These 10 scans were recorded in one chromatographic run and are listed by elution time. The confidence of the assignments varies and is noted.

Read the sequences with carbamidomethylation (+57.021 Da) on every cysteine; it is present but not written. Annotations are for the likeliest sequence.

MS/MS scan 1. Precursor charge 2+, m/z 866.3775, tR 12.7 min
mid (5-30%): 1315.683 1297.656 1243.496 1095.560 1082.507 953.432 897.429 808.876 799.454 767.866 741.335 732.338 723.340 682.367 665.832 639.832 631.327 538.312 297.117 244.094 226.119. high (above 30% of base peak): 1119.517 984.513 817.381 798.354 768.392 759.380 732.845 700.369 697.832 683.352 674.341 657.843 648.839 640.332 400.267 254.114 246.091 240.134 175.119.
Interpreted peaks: 175.119 -> y1, 400.267 -> y3, 741.335 -> y6, 798.354 -> y7, 897.429 -> y8, 1082.507 -> y10, 697.832 -> y13(2+), 700.369 -> y7-H3PO4, 799.454 -> y8-H3PO4, 984.513 -> y10-H3PO4, 648.839 -> y13-H3PO4(2+), 732.338 -> y14-H3PO4(2+), 767.866 -> y15-H3PO4(2+), 240.134 -> b3-H3PO4, 817.381 -> parent-H3PO4(2+), 732.845 -> y14-H3PO4(2+) iso1
Proposed peptides:
* VAS[Phospho]PSQGQVGSSS[Phospho]PKR [fairly high, 90%]

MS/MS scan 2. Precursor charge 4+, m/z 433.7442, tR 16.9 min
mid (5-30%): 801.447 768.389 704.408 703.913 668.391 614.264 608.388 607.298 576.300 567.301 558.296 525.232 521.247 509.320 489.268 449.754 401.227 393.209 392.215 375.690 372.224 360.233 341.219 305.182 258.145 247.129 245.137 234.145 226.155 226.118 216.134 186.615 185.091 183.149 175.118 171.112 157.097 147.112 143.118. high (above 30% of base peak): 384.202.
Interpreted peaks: 175.118 -> y1, 449.754 -> y10(2+), 226.118 -> b3
Proposed peptides:
* AGPGPAVAAAAAGGSLVPAAR [low, 60%]

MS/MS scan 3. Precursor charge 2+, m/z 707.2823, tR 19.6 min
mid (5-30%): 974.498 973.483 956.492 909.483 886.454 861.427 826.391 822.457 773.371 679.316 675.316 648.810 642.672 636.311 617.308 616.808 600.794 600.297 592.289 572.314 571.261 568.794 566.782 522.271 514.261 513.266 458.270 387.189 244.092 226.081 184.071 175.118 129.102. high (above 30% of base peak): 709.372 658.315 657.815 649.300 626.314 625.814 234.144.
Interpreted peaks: 234.144 -> y2, 592.289 -> y5, 129.102 -> y1-H2O, 861.427 -> y8-H3PO4, 974.498 -> y9-H3PO4, 571.261 -> y10-H3PO4(2+), 244.092 -> b3-H3PO4
Proposed peptides:
* SSS[Phospho]IS[Phospho]SIDKDSK [low, 40%]
* SSS[Phospho]ISS[Phospho]IDKDSK [very low, 30%]
* S[Phospho]SSIS[Phospho]SIDKDSK [very low, 10%]
* S[Phospho]SSISS[Phospho]IDKDSK [very low, 5%]
Localization is not certain.

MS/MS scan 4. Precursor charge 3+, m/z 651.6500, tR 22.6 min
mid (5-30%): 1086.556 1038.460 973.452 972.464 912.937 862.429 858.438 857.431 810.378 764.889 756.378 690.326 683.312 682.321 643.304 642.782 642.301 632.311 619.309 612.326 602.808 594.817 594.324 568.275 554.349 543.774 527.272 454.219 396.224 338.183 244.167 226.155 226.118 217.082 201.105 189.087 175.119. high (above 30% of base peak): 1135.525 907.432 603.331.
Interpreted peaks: 175.119 -> y1, 338.183 -> y2, 568.275 -> y4, 682.321 -> y5, 810.378 -> y6, 907.432 -> y7, 454.219 -> y7(2+), 1038.460 -> y8, 1135.525 -> y9, 632.311 -> y10(2+), 912.937 -> y15(2+), 226.155 -> b2, 690.326 -> b6, 764.889 -> y13-H3PO4(2+), 396.224 -> b4-H3PO4
Proposed peptides:
* KPTS[Phospho]PVKPMPQNTEYR [fairly high, 95%]

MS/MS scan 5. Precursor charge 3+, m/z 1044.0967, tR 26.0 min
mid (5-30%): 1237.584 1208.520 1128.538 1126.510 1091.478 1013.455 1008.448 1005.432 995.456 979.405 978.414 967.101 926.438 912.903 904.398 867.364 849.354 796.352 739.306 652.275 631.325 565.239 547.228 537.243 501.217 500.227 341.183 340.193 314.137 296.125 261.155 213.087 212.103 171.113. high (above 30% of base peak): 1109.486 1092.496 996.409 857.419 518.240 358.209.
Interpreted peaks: 261.155 -> y2, 358.209 -> y3, 518.240 -> y4, 631.325 -> y5, 857.419 -> y7, 1208.520 -> y10, 314.137 -> b3, 565.239 -> b6, 652.275 -> b7, 739.306 -> b8, 867.364 -> b9, 996.409 -> b10, 1109.486 -> b11, 1237.584 -> b12, 341.183 -> y3-NH3, 500.227 -> y4-H2O, 501.217 -> y4-NH3, 926.438 -> y8-H3PO4, 1013.455 -> y9-H3PO4, 296.125 -> b3-H2O, 547.228 -> b6-H2O, 849.354 -> b9-H2O, 1091.478 -> b11-H2O, 912.903 -> b18-H3PO4(2+), 171.113 -> a2, 537.243 -> a6, 212.103 -> internal NP, 213.087 -> internal PD
Proposed peptides:
* TPDGGHSSQEIKSETSS[Phospho]NPSS[Phospho]PEICPNK [very low, 35%]
* TPDGGHSSQEIKSETS[Phospho]SNPSS[Phospho]PEICPNK [very low, 25%]
* TPDGGHSSQEIKS[Phospho]ETSSNPSS[Phospho]PEICPNK [very low, 15%]
* TPDGGHSSQEIKSET[Phospho]SSNPSS[Phospho]PEICPNK [very low, 10%]
Localization is not certain.

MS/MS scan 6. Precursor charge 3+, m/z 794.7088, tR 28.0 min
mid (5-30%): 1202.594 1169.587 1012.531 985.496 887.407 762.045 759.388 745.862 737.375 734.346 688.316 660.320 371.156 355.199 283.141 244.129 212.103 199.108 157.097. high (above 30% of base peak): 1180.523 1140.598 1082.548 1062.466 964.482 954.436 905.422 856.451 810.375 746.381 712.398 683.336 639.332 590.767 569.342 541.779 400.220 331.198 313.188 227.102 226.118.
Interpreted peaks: 331.198 -> y3, 810.375 -> y7, 954.436 -> y9, 1180.523 -> y11, 590.767 -> y11(2+), 244.129 -> b2, 660.320 -> b6, 905.422 -> b9, 1202.594 -> b12, 313.188 -> y3-H2O, 157.097 -> y3-H2O(2+), 400.220 -> y4-H3PO4, 712.398 -> y7-H3PO4, 856.451 -> y9-H3PO4, 985.496 -> y10-H3PO4, 1082.548 -> y11-H3PO4, 541.779 -> y11-H3PO4(2+), 1169.587 -> y12-H3PO4, 226.118 -> b2-H2O, 227.102 -> b2-NH3, 887.407 -> b9-H2O, 734.346 -> b15-H2O(2+), 762.045 -> parent-H3PO4(3+), 355.199 -> internal SGPL, 371.156 -> internal SPEG
Proposed peptides:
* DKTESVTSGPLSPEGSPSKS[Phospho]PSK [medium, 70%]
* DKTESVTSGPLSPEGSPSKSPS[Phospho]K [very low, 20%]
Localization is not certain.

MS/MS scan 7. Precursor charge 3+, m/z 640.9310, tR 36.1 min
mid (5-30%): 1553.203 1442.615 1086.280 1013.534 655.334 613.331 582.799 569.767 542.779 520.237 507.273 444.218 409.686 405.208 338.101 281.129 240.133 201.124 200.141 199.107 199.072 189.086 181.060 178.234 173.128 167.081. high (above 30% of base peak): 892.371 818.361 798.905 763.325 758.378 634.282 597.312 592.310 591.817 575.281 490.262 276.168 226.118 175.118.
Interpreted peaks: 175.118 -> y1, 276.168 -> y2, 405.208 -> y3, 520.237 -> y4, 634.282 -> y5, 763.325 -> y6, 892.371 -> y7, 818.361 -> b7-H3PO4, 409.686 -> b7-H3PO4(2+)
Proposed peptides:
* MM[Oxidation]KDIS[Phospho]NLEENDETR [low, 60%]
* M[Oxidation]MKDIS[Phospho]NLEENDETR [low, 40%]
Localization is not certain.

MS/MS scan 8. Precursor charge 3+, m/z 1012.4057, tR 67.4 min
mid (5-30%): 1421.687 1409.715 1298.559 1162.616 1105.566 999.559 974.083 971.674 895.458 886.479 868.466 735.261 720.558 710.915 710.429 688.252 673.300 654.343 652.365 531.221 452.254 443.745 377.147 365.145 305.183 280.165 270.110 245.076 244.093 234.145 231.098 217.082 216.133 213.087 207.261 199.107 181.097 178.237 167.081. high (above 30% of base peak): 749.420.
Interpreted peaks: 234.145 -> y2, 305.183 -> y3, 452.254 -> y4, 652.365 -> y6, 749.420 -> y7, 886.479 -> y8, 443.745 -> y8(2+), 999.559 -> y9, 1162.616 -> y10, 1421.687 -> y13, 216.133 -> y2-H2O, 868.466 -> y8-H2O, 181.097 -> internal PT-H2O, 199.107 -> internal PT, 217.082 -> internal ED-CO, 244.093 -> internal NE, 245.076 -> internal ED
Proposed peptides:
* SGPTS[Phospho]DNEEEDDEEDGSYLHPSLFASK [low, 40%]
* SGPT[Phospho]SDNEEEDDEEDGSYLHPSLFASK [very low, 20%]
* S[Phospho]GPTSDNEEEDDEEDGSYLHPSLFASK [very low, 15%]
* SGPTSDNEEEDDEEDGS[Phospho]YLHPSLFASK [very low, 10%]
Localization is not certain.

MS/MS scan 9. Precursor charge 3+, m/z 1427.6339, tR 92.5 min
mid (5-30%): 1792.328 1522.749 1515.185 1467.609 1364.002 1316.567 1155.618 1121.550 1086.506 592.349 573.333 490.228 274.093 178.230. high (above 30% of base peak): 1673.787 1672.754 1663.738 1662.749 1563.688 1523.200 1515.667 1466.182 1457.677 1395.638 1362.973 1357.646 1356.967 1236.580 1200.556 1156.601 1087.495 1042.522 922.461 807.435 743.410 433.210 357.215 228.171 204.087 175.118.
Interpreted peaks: 175.118 -> y1, 573.333 -> y5, 807.435 -> y7, 922.461 -> y8, 1200.556 -> y10, 1662.749 -> y14, 228.171 -> b2, 357.215 -> b3, 1663.738 -> y30-NH3(2+), 743.410 -> b7-H3PO4, 1042.522 -> b10-H3PO4, 1155.618 -> b11-H3PO4
Proposed peptides:
* VKEFGIS[Phospho]PSDIPFSQGGGSRPDLS[Phospho]PSYDYDDFSPSITR [low, 55%]
* VKEFGIS[Phospho]PSDIPFS[Phospho]QGGGSRPDLSPSYDYDDFSPSITR [very low, 15%]
* VKEFGIS[Phospho]PSDIPFSQGGGS[Phospho]RPDLSPSYDYDDFSPSITR [very low, 10%]
Localization is not certain.

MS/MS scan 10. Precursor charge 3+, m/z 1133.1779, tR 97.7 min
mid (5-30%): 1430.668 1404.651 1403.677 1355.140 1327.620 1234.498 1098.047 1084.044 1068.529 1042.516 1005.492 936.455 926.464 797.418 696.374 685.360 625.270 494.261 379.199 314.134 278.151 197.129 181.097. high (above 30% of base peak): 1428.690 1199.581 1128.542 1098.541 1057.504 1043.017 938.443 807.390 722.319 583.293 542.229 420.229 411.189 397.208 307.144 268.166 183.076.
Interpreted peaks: 307.144 -> y2, 420.229 -> y3, 583.293 -> y4, 696.374 -> y5, 797.418 -> y6, 926.464 -> y7, 1057.504 -> y8, 1128.542 -> y9, 1199.581 -> y10, 1327.620 -> y11, 1428.690 -> y12, 1042.516 -> y18(2+), 1084.044 -> y19-H3PO4(2+), 183.076 -> b2-H2O, 397.208 -> b4-H3PO4, 494.261 -> b5-H3PO4, 807.390 -> b8-H3PO4, 938.443 -> b9-H3PO4, 314.134 -> internal PTD, 411.189 -> internal PPTD, 542.229 -> internal PPTDM, 1043.017 -> y18(2+) iso1
Proposed peptides:
* [Acetyl]-SALT[Phospho]PPTDMPT[Phospho]PTTDKITQAAMETIYLCK [fairly high, 85%]
* [Acetyl]-S[Phospho]ALTPPTDMPT[Phospho]PTTDKITQAAMETIYLCK [very low, 10%]
Localization is not certain.

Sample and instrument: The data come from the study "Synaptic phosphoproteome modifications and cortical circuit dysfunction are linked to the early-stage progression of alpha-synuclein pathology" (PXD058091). Species of origin: Mus musculus. Proteins were subjected to digestion with trypsin. MS instrument: Orbitrap Fusion Lumos | fragmentation: HCD.